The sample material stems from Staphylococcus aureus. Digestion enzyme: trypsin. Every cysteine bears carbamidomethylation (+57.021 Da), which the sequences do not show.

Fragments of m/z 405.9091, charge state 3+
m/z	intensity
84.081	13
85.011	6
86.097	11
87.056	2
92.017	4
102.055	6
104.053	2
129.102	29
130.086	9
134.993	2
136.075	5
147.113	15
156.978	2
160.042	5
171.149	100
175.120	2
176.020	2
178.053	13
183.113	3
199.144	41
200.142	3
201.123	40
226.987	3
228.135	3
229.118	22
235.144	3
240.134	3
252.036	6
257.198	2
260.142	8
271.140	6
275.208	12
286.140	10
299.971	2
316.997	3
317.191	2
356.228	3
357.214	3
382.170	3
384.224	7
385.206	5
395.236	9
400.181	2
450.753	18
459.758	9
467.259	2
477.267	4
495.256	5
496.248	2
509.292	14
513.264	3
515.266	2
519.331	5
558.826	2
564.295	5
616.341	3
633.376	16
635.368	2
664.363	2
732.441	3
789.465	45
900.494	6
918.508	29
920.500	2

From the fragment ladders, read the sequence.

Given a precursor m/z of 405.9091 and a charge of 3+, the neutral mass equals 1214.705 Da.

Start at 19.018 (water plus a proton) and follow the y series from the C-terminus:
y1 147.113: +128.095 = K
y2 275.208: +128.095 = K
y4 519.331: +244.123 = possibly F + P, or L/I + M (order not shown)
y5 633.376: +114.045 = N
y6 732.441: +99.065 = V
y7 789.465: +57.024 = G
y8 918.508: +129.043 = E
From the last y ion to the intact peptide (MH+): 297.20 = unidentified residues

That gives <297.20>EGVN<244.123>KK; these steps do not settle the rest.

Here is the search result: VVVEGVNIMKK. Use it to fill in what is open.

VVV weighs 297.205, for the gap of 297.20.
IM weighs 244.125, for the gap of 244.123.
The whole peptide comes to 1214.706 Da, against 1214.705 measured.

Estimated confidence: high, 99%
Explained peaks: immonium K-NH3 84.081; immonium L/I 86.097; immonium N 87.056; immonium E 102.055; immonium M 104.053; y1-H2O 129.102; y1-NH3 130.086; y1 147.113; a2 171.149; b2 199.144; internal-NI-CO 200.142; internal-VE-CO 201.123; internal-NI 228.135; internal-VE 229.118; y2-H2O 257.198; internal-MK 260.142; internal-GVN 271.140; y2 275.208; internal-VEG 286.140; y5²⁺ 317.191; internal-GVNI 384.224; internal-VVEG 385.206; y7²⁺ 395.236; internal-EGVN 400.181; y8-H2O²⁺ 450.753; y8²⁺ 459.758; y9²⁺ 509.292; y4 519.331; y10²⁺ 558.826; y5 633.376; y6 732.441; y7 789.465; y8-H2O 900.494; y8 918.508